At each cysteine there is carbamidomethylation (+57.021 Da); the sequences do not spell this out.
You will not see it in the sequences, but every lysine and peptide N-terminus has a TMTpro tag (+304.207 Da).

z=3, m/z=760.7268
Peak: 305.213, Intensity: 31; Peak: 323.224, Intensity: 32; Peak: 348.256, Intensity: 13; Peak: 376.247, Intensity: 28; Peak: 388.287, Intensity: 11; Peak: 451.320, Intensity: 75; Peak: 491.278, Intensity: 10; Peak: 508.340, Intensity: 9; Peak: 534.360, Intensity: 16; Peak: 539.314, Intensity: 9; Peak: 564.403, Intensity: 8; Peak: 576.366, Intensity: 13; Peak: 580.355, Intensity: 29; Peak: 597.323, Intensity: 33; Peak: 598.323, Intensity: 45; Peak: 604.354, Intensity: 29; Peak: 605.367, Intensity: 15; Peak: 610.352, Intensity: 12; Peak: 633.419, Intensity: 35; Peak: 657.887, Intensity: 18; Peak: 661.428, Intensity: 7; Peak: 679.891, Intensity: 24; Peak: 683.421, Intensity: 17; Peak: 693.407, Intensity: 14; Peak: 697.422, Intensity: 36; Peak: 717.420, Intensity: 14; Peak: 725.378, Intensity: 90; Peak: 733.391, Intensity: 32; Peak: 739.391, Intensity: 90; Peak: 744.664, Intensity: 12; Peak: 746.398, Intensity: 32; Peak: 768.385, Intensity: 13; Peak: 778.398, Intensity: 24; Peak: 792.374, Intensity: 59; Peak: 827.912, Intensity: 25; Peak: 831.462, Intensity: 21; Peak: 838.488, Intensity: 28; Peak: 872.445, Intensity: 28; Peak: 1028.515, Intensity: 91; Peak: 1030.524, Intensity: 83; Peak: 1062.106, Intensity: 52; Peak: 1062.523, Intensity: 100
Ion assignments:
- 305.213: tag ion
- 348.256: a1
- 376.247: b1
- 451.320: y1
- 534.360: y2-CH4SO
- 539.314: b2
- 610.352: b3
- 697.422: y3
- 725.378: b4
- 739.391: p-CH4SO+++
- 746.398: y9-CH4SO++
- 778.398: y9++
- 792.374: b10++
- 872.445: b5
Possible sequences: {"AYADFYRNYDVM(+15.99)K": 0.99}
Chemical formula: C92[13C]14H156N20[15N]4O29S
Monoisotopic mass: 2279.1542 Da
Precursor error: +1.9 ppm
Share of listed intensity explained: 40%
Bonds covered: 7 of 12
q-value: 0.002
Source protein: Cytochrome c oxidase subunit 6C (COX6C, P09669)
Location: 48-60
Taxon: Homo sapiens
Precursor neutral mass: 2279.159 Da

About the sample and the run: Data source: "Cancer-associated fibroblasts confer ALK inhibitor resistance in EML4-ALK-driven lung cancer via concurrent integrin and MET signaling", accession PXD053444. This sample is of Homo sapiens origin. The sample: run type: fraction series; extract: whole proteome (no phospho-enrichment); tmt channels: vehicle (DMSO) or ALK inhibitor (AL1), monoculture or coculture with fibroblasts, 4 replicates each; fraction: 18. The protein sample was treated with trypsin for digestion. Instrument = Q Exactive.